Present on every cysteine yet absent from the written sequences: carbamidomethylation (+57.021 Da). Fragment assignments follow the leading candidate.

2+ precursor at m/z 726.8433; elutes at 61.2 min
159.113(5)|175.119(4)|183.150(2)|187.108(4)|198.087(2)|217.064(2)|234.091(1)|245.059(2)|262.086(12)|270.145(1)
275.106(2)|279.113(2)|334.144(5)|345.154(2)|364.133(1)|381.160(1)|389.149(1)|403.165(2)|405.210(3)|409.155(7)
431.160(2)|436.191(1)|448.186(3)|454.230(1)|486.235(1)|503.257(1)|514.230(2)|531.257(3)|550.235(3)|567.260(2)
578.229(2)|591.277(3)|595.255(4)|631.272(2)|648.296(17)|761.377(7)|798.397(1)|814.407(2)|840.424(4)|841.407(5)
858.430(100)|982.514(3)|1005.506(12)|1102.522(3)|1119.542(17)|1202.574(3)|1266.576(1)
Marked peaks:
mz,ion
175.119,y(1) +R
405.210,y(3) +TE
591.277,y(5) +GE
648.296,y(6) +G
761.377,y(7) +I
858.430,y(8) +P
1005.506,y(9) +F
503.257,y(9)²⁺
1119.542,y(10) +N
1266.576,y(11) +M[Oxidation]
187.108,b(2) +SV
334.144,b(3) +M[Oxidation]
448.186,b(4) +N
595.255,b(5) +F
631.272,y(6)-NH3
840.424,y(8)-H2O
841.407,y(8)-NH3
1102.522,y(10)-NH3
1202.574,y(11)-CH4SO
270.145,b(3)-CH4SO
431.160,b(4)-NH3
531.257,b(5)-CH4SO
578.229,b(5)-NH3
159.113,a(2)
567.260,a(5)
234.091,int(M[Oxidation]N-CO)
262.086,int(M[Oxidation]N)
409.155,int(M[Oxidation]NF)
454.230,int(PIGGE)
First choice: SVM[Oxidation]NFPIGGETER, 99%
Mods: oxidation on M3; Chemical formula: C61H97N17O22S; Theoretical neutral mass: 1451.6715 Da; Mass error: +0.4 ppm; Explained intensity: 88%; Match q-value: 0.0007; Neutral mass: 1451.672 Da; Order not fixed by the main ion series: S1-V2, G9-E10, T11-E12

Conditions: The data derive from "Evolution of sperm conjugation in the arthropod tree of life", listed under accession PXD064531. Cleavage enzyme: trypsin. MS instrument: Orbitrap Fusion Lumos.